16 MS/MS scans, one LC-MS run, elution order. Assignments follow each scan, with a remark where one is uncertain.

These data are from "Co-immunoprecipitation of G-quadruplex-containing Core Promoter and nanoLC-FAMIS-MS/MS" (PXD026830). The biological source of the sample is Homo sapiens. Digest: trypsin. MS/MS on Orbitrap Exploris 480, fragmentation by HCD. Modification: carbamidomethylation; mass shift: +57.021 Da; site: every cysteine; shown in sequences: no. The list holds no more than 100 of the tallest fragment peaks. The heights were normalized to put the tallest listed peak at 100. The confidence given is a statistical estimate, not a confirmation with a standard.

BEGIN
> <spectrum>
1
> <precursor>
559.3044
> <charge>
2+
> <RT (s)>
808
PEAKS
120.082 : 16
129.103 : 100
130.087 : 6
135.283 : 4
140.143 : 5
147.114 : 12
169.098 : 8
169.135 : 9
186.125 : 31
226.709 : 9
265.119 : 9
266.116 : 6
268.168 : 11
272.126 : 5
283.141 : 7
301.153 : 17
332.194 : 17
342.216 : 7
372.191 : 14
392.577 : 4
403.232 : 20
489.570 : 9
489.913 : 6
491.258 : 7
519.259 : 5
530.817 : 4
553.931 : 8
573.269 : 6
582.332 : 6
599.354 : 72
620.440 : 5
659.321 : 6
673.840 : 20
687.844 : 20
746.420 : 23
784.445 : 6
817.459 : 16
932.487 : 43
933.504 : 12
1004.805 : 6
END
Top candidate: GKDAFPVAGQK
Confidence in the match: 99%
Modified residues: none
Chemical formula: C50H80N14O15
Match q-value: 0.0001
From protein: UV excision repair protein RAD23 homolog B (RAD23B, P54727)
Order not fixed by the main ion series: G1-K2, P6-V7, G9-Q10
Identified fragments: 120.08 = imm. F | 129.10 = y1-H2O | 130.09 = y1-NH3 | 147.11 = y1 | 169.10 = b2-NH3 | 186.13 = b2 | 268.17 = int PVA | 283.14 = b3-H2O | 301.15 = b3 | 332.19 = y3 | 372.19 = b4 | 403.23 = y4 | 519.26 = b5 | 582.33 = y6-NH3 | 599.35 = y6 | 746.42 = y7 | 817.46 = y8 | 932.49 = y9

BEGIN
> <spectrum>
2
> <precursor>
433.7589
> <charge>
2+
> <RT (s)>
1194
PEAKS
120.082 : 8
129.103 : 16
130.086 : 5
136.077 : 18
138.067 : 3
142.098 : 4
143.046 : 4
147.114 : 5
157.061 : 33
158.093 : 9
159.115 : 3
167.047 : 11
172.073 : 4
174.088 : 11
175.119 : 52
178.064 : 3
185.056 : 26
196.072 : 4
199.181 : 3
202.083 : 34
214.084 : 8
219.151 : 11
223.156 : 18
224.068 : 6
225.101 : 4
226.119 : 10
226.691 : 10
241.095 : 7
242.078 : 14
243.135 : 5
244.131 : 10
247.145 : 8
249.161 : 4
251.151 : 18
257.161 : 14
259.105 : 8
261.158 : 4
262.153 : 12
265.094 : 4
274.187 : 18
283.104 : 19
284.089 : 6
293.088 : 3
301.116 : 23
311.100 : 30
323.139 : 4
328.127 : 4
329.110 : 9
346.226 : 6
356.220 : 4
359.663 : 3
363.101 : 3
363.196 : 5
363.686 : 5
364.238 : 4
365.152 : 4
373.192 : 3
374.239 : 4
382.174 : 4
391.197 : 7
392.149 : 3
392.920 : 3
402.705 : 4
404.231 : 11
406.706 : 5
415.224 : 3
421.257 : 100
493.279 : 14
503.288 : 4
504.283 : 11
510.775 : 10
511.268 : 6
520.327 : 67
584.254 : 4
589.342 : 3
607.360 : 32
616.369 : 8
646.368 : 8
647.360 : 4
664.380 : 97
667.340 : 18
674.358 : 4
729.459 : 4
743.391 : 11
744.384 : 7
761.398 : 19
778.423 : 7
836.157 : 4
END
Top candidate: HLLELNK
Confidence in the match: 90%
Modified residues: none
Chemical formula: C39H67N11O11
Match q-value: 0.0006
From protein: Centromere protein H (CENPH, Q9H3R5)
Order not fixed by the main ion series: none
Identified fragments: 129.10 = y1-H2O | 130.09 = y1-NH3 | 147.11 = y1 | 223.16 = a2 | 244.13 = y2-NH3 | 247.15 = b4^2 | 251.15 = b2 | 261.16 = y2 | 346.23 = b3-H2O | 356.22 = y6-H2O^2 | 364.24 = b3 | 374.24 = y3 | 493.28 = b4 | 503.29 = y4 | 616.37 = y5 | 729.46 = y6

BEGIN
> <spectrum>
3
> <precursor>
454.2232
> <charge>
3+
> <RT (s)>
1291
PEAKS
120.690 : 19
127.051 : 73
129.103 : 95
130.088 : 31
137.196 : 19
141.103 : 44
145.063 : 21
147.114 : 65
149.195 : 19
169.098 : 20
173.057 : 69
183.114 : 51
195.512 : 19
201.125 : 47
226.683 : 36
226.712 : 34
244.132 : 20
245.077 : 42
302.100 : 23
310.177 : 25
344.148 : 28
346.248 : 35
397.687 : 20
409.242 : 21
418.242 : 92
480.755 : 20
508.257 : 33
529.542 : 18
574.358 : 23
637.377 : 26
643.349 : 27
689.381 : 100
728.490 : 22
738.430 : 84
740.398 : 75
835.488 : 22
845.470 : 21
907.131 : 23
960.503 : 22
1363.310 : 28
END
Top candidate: GDEVDGVDEVAKK
Confidence in the match: 99%
Modified residues: none
Chemical formula: C56H93N15O24
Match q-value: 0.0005
From protein: Poly [ADP-ribose] polymerase 1 (PARP1, P09874)
Order not fixed by the main ion series: G1-D2, G6-V7, E9-V10, A11-K12
Identified fragments: 129.10 = y1-H2O | 130.09 = y1-NH3 | 145.06 = a2 | 147.11 = y1 | 173.06 = b2 | 302.10 = b3 | 344.15 = int DEV | 346.25 = y3 | 480.76 = y9^2 | 574.36 = y5 | 689.38 = y6 | 845.47 = y8 | 960.50 = y9

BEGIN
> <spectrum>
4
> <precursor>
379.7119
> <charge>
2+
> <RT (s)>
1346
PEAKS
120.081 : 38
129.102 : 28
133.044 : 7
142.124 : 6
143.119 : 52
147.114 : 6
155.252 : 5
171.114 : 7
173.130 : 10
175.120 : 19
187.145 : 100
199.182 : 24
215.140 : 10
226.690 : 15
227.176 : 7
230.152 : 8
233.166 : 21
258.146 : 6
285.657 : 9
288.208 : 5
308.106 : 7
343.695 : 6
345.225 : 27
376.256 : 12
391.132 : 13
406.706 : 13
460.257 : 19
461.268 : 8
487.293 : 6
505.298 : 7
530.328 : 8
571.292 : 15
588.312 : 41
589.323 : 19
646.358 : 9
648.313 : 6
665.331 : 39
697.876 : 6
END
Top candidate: GLQDGLR
Confidence in the match: 98%
Modified residues: none
Chemical formula: C31H55N11O11
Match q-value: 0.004
From protein: Guanine nucleotide-binding protein-like 1 (GNL1, P36915)
Order not fixed by the main ion series: G1-L2
Identified fragments: 143.12 = a2 | 171.11 = b2 | 175.12 = y1 | 285.66 = y5-H2O^2 | 288.21 = y2 | 345.23 = y3 | 460.26 = y4 | 571.29 = y5-NH3 | 588.31 = y5

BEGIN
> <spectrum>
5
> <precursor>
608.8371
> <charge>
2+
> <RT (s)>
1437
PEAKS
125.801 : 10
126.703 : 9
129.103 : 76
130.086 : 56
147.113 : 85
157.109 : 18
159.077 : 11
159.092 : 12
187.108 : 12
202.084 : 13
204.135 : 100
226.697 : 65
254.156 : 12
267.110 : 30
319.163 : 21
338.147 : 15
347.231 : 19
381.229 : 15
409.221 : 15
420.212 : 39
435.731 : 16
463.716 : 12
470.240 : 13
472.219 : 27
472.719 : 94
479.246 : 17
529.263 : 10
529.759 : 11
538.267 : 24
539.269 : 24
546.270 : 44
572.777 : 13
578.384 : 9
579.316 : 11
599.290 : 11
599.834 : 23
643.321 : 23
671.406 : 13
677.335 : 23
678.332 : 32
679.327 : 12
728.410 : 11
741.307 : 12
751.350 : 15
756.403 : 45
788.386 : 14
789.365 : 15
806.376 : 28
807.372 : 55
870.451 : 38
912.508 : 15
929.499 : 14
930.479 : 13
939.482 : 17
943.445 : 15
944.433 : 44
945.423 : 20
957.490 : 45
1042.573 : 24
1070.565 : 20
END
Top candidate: RPYEPINSIK
Confidence in the match: 99%
Modified residues: none
Chemical formula: C55H89N15O16
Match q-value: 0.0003
From protein: General transcription factor 3C polypeptide 2 (GTF3C2, Q8WUA4)
Order not fixed by the main ion series: R1-P2, Y3-E4
Identified fragments: 129.10 = y1-H2O | 130.09 = y1-NH3 | 147.11 = y1 | 254.16 = b2 | 347.23 = y3 | 435.73 = b7^2 | 470.24 = b8-H2O^2 | 479.25 = b8^2 | 546.27 = b4 | 599.83 = prec-H2O^2 | 643.32 = b5 | 671.41 = y6 | 728.41 = a6 | 756.40 = b6 | 870.45 = b7 | 939.48 = b8-H2O | 957.49 = b8 | 1042.57 = y9-H2O | 1070.57 = b9

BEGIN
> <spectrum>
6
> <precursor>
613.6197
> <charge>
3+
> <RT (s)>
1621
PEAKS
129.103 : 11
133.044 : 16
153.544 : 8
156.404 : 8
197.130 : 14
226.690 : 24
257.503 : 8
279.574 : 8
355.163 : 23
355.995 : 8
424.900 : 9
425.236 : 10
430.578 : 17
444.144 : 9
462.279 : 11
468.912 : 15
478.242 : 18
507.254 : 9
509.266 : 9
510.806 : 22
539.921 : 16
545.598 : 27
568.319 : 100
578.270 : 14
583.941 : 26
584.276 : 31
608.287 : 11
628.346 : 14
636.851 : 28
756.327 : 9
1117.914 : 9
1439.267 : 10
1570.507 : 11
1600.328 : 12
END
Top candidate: DRRPLLTAPDHCSDDA
Confidence in the match: 90%
Modified residues: only the fixed ones
Chemical formula: C74H119N25O28S
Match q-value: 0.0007
From protein: RNA exonuclease 4 (REXO4, Q9GZR2)
Order not fixed by the main ion series: D1-A8, C12-A16
Identified fragments: 133.04 = imm. C(cam) | 462.28 = b8^2 | 510.81 = b9^2 | 568.32 = b10^2 | 636.85 = b11^2

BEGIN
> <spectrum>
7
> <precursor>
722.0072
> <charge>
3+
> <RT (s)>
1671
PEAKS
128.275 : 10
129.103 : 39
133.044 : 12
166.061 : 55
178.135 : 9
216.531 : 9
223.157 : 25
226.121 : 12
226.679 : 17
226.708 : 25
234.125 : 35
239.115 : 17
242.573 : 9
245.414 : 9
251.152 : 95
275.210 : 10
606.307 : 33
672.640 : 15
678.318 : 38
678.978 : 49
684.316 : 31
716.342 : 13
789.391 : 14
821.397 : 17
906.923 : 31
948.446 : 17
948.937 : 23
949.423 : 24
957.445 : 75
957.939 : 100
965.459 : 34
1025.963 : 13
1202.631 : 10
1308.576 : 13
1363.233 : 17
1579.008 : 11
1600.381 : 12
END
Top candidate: IHTGDRPYVCPFDGCNKK
Confidence in the match: 90%
Modified residues: only the fixed ones
Chemical formula: C93H142N28O28S2
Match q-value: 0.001
From protein: Transcriptional repressor protein YY1 (YY1, P25490)
Order not fixed by the main ion series: G4-C10, P11-D13, G14-N16
Identified fragments: 129.10 = y1-H2O | 133.04 = imm. C(cam) | 223.16 = a2 | 251.15 = b2 | 275.21 = y2 | 606.31 = y5 | 684.32 = y17^3 | 716.34 = prec-NH3^3 | 906.92 = y15^2 | 948.45 = y16-H2O^2 | 948.94 = y16-NH3^2 | 957.45 = y16^2 | 957.94 = y16^2 iso1 | 965.46 = y8 | 1025.96 = y17^2

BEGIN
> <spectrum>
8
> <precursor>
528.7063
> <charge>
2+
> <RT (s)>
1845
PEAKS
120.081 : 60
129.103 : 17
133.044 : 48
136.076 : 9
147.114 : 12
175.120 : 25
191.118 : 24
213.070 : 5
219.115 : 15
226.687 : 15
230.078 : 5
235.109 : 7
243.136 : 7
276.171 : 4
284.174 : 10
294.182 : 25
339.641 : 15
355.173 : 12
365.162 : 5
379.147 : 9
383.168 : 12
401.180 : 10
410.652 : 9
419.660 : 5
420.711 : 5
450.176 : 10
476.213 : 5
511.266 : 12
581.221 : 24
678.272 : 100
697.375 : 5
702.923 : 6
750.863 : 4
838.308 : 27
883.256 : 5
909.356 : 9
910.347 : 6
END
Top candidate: FACPMCDR
Confidence in the match: 99%
Modified residues: only the fixed ones
Chemical formula: C42H65N13O13S3
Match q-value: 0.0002
From protein: Krueppel-like factor 10 (KLF10, Q13118)
Order not fixed by the main ion series: F1-A2, C6-D7
Identified fragments: 120.08 = imm. F | 133.04 = imm. C(cam) | 175.12 = y1 | 191.12 = a2 | 219.12 = b2 | 339.64 = y5^2 | 379.15 = b3 | 410.65 = y6-H2O^2 | 419.66 = y6^2 | 450.18 = y3 | 581.22 = y4 | 678.27 = y5 | 838.31 = y6

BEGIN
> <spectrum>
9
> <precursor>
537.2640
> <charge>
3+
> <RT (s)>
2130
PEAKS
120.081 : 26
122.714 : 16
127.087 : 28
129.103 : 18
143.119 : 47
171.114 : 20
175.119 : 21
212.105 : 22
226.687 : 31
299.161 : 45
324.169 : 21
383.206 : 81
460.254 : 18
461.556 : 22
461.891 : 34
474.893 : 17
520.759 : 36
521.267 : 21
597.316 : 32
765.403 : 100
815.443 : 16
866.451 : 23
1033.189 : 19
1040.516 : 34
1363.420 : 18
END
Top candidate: GLGPNMSSTPAHEVGR
Confidence in the match: 90%
Modified residues: none
Chemical formula: C66H108N22O23S
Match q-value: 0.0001
From protein: Peregrin (BRPF1, P55201)
Order not fixed by the main ion series: G1-L2, P4-M6, P10-A11, E13-G15
Identified fragments: 143.12 = a2 | 171.11 = b2 | 175.12 = y1 | 212.11 = int PN | 299.16 = y5^2 | 383.21 = y7^2 | 460.25 = y4 | 461.56 = y13^3 | 461.89 = y13^3 iso1 | 520.76 = y10^2 | 597.32 = y5 | 765.40 = y7 | 866.45 = y8 | 1040.52 = y10

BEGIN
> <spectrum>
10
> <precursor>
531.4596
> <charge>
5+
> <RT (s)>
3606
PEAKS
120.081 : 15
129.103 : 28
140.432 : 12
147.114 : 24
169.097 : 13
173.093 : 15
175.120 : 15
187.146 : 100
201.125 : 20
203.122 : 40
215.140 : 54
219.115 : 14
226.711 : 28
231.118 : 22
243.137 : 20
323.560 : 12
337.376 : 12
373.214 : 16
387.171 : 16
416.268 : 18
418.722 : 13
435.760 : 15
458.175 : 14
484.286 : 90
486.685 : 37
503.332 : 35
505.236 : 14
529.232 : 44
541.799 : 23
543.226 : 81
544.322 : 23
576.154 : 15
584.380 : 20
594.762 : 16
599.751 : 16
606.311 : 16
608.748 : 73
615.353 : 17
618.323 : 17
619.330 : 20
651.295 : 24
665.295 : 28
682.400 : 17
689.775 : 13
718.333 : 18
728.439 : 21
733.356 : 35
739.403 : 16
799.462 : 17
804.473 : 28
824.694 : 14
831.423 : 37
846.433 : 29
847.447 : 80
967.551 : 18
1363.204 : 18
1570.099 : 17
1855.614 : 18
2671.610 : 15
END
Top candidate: DHMCHPHGIMIIEDPAALNKPEK
Confidence in the match: 99%
Modified residues: only the fixed ones
Chemical formula: C114H181N33O34S3
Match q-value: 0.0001
From protein: HMG box transcription factor BBX (BBX, Q8WY36)
Order not fixed by the main ion series: D1-H7, P21-E22
Identified fragments: 129.10 = y1-H2O | 147.11 = y1 | 373.21 = y3 | 435.76 = y8^2 | 458.18 = b7^2 | 484.29 = y9^2 | 486.69 = b8^2 | 541.80 = y10^2 | 543.23 = b9^2 | 599.75 = b10-H2O^2 | 606.31 = y11^2 | 608.75 = b10^2 | 615.35 = y5 | 665.30 = b11^2 | 718.33 = b19^3 | 728.44 = y6 | 799.46 = y7 | 967.55 = y9

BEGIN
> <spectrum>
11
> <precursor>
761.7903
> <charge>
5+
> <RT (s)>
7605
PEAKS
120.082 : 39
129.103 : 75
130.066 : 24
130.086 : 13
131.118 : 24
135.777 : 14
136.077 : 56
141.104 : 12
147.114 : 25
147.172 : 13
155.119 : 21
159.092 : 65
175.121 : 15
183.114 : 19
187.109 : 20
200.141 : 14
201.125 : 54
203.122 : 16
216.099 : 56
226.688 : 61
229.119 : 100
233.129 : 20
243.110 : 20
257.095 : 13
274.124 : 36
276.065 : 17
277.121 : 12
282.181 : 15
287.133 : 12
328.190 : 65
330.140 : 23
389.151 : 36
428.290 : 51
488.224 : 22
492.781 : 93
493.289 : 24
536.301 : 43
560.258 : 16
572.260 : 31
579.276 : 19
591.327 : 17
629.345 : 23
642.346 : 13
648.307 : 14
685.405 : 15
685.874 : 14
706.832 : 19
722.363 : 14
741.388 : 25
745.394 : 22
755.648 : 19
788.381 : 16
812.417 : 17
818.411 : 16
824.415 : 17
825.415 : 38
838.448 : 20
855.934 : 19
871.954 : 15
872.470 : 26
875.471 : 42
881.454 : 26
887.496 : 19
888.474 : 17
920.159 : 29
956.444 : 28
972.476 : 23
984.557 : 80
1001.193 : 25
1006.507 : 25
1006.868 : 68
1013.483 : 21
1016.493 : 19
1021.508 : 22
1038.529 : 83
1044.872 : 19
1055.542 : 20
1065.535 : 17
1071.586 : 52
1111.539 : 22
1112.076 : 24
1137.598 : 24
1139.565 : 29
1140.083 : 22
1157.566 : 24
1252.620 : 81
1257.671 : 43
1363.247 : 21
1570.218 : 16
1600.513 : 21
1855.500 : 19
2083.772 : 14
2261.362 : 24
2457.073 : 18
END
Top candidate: LDVMSQNPYNAVIHLGHSNGTVSLWSPAMKEPLAK
Confidence in the match: 90%
Modified residues: none
Chemical formula: C169H266N46O50S2
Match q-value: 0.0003
From protein: WD repeat-containing protein 46 (WDR46, O15213)
Order not fixed by the main ion series: L1-D2, M4-H14, G16-S23, A28-E31, P32-A34
Identified fragments: 129.10 = y1-H2O | 130.09 = y1-NH3 | 136.08 = imm. Y | 147.11 = y1 | 159.09 = imm. W | 200.14 = y2-H2O | 201.13 = a2 | 229.12 = b2 | 282.18 = int PLA | 328.19 = b3 | 330.14 = int SQN | 428.29 = y4 | 492.78 = y9^2 | 536.30 = y10^2 | 629.35 = y11^2 | 685.87 = y12^2 | 887.50 = y8 | 984.56 = y9 | 1055.54 = y20^2 | 1071.59 = y10 | 1112.08 = y21^2 | 1257.67 = y11

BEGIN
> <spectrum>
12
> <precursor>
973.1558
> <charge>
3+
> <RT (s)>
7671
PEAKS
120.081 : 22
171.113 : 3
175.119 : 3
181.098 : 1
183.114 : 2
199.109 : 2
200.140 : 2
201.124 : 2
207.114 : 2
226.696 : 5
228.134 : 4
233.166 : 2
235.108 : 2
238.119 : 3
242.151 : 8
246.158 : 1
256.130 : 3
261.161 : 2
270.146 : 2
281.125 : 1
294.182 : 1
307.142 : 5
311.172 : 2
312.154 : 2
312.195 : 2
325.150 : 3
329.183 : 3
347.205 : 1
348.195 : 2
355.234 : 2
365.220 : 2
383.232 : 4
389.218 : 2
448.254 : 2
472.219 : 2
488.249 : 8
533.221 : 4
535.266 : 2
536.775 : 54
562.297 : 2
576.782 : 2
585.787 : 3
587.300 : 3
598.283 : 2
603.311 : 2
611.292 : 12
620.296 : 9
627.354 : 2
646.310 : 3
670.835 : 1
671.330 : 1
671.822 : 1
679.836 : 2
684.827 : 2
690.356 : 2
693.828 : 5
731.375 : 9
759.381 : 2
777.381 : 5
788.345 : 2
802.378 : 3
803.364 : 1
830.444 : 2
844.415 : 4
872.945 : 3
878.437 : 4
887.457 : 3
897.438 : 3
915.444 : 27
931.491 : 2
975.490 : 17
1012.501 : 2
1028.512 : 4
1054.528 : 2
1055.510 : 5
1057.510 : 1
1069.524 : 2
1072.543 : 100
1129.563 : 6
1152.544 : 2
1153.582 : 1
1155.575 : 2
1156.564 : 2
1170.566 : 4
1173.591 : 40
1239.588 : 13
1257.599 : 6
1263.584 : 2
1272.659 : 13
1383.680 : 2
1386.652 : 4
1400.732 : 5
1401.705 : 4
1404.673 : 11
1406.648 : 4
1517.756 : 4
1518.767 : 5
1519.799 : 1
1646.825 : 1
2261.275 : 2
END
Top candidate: LPTAPFGCAPGTSFLQVTPPTSQNTTAR
Confidence in the match: 98%
Modified residues: only the fixed ones
Chemical formula: C128H201N35O41S
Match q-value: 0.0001
From protein: Zinc finger protein 280C (ZNF280C, Q8ND82)
Order not fixed by the main ion series: L1-T3, P5-F6, G7-A9, T21-S22
Identified fragments: 120.08 = imm. F | 171.11 = int PT-CO | 175.12 = y1 | 181.10 = int PT-H2O | 183.11 = int VT-H2O | 199.11 = int PT | 200.14 = int QV-CO | 201.12 = int VT | 207.11 = int SF-CO | 228.13 = int QV | 233.17 = int FL-CO | 235.11 = int SF | 238.12 = int PGT-H2O | 242.15 = int LQ | 246.16 = y2 | 256.13 = int PGT | 261.16 = int FL | 270.15 = int PTA | 294.18 = b3-H2O | 311.17 = int QVT-H2O | 312.20 = b3 | 329.18 = int QVT | 347.21 = y3 | 348.20 = int SFL | 355.23 = a4 | 365.22 = b4-H2O | 383.23 = b4 | 389.22 = int FLQ | 448.25 = y4 | 488.25 = y9^2 | 533.22 = int PFGCA | 536.78 = y10^2 | 562.30 = y5 | 587.30 = y11^2 | 627.35 = b6 | 690.36 = y6 | 759.38 = y7-H2O | 878.44 = y8 | 897.44 = b9-H2O | 915.44 = b9 | 975.49 = y9 | 1012.50 = b10 | 1054.53 = y10-H2O | 1055.51 = y10-NH3 | 1069.52 = b11 | 1072.54 = y10 | 1155.58 = y11-H2O | 1156.56 = y11-NH3 | 1170.57 = b12 | 1173.59 = y11 | 1239.59 = b13-H2O | 1257.60 = b13 | 1272.66 = y12 | 1386.65 = b14-H2O | 1400.73 = y13 | 1404.67 = b14 | 1517.76 = b15 | 1518.77 = b15 iso1

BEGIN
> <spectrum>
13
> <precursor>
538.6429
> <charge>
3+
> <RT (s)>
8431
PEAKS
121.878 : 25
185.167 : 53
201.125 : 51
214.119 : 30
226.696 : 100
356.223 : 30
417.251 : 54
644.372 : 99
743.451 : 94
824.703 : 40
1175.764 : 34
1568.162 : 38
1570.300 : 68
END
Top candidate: IVTSDLEIVNILER
Confidence in the match: 60%
Identified fragments: 185.17 = a2 | 201.13 = int VT | 214.12 = int VN | 417.25 = y3 | 644.37 = y5 | 743.45 = y6

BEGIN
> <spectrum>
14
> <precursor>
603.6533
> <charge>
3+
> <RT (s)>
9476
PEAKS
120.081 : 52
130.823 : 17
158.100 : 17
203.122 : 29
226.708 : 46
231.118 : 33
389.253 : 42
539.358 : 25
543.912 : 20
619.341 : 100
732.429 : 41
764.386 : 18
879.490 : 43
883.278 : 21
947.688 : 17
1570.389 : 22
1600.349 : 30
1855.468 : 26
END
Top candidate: MVLLESEQFLTELTR
Confidence in the match: 90%
Modified residues: none
Chemical formula: C80H133N19O26S
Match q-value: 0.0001
From protein: Signal recognition particle 14 kDa protein (SRP14, P37108)
Order not fixed by the main ion series: M1-V2, L3-Q8, T11-E12, L13-R15
Identified fragments: 120.08 = imm. F | 203.12 = a2 | 231.12 = b2 | 389.25 = y3 | 619.34 = y5 | 732.43 = y6 | 879.49 = y7

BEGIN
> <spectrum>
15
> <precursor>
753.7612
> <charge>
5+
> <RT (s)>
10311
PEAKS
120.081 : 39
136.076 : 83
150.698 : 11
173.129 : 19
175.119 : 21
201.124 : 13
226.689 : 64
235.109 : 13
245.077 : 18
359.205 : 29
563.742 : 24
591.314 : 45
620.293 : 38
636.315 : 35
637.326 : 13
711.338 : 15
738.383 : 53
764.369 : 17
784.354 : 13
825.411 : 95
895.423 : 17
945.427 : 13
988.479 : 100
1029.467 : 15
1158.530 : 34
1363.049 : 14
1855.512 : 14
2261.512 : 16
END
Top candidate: MTSHHFEGAQILSQLQCSGMVSVLDLMQGGYPSR
Confidence in the match: 60%
Identified fragments: 120.08 = imm. F | 136.08 = imm. Y | 175.12 = y1 | 359.21 = y3 | 563.74 = b10^2 | 620.29 = b11^2 | 636.32 = y6 | 711.34 = b13-H2O^2 | 764.37 = y7 | 895.42 = y8

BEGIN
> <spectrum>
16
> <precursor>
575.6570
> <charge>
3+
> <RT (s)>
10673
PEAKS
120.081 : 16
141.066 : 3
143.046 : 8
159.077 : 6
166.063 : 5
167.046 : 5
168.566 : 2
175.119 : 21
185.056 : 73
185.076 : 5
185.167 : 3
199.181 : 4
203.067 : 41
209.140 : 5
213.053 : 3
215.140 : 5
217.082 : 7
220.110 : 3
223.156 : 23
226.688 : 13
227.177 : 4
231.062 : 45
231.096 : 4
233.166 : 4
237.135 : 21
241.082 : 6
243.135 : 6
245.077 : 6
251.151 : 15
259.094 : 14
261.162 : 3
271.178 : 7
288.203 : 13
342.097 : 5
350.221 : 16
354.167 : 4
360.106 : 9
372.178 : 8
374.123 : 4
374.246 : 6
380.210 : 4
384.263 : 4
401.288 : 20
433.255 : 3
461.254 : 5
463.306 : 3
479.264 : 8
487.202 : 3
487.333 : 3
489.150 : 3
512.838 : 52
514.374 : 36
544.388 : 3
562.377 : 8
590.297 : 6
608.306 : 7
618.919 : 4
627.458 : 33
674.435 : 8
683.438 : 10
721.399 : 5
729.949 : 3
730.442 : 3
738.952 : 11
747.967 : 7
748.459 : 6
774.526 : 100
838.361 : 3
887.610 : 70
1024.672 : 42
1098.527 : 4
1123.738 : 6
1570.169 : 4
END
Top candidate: DDEELVHIFLLILR
Confidence in the match: 99%
Modified residues: none
Chemical formula: C80H129N19O23
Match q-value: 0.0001
From protein: DNA repair protein complementing XP-C cells (XPC, Q01831)
Order not fixed by the main ion series: none
Identified fragments: 120.08 = imm. F | 175.12 = y1 | 199.18 = int LL-CO | 203.07 = a2 | 209.14 = int VH-CO | 213.05 = b2-H2O | 215.14 = int EL-CO | 217.08 = int DE-CO | 223.16 = int HI-CO | 227.18 = int LL | 231.06 = b2 | 233.17 = int IF-CO | 237.14 = int VH | 241.08 = int EE-H2O | 243.14 = int EL | 245.08 = int DE | 251.15 = int HI | 259.09 = int EE | 261.16 = int IF | 271.18 = y2-NH3 | 288.20 = y2 | 342.10 = b3-H2O | 350.22 = int LVH | 354.17 = int EEL-H2O | 360.11 = b3 | 372.18 = int EEL | 374.12 = int DEE | 374.25 = int IFL | 384.26 = y3-NH3 | 401.29 = y3 | 463.31 = int LVHI | 479.26 = int ELVH | 487.20 = int DEEL | 487.33 = int IFLL | 489.15 = b4 | 512.84 = y8^2 | 514.37 = y4 | 562.38 = y9^2 | 618.92 = y10^2 | 627.46 = y5 | 674.44 = y11-H2O^2 | 683.44 = y11^2 | 738.95 = y12-H2O^2 | 774.53 = y6 | 838.36 = b7 | 887.61 = y7 | 1024.67 = y8 | 1123.74 = y9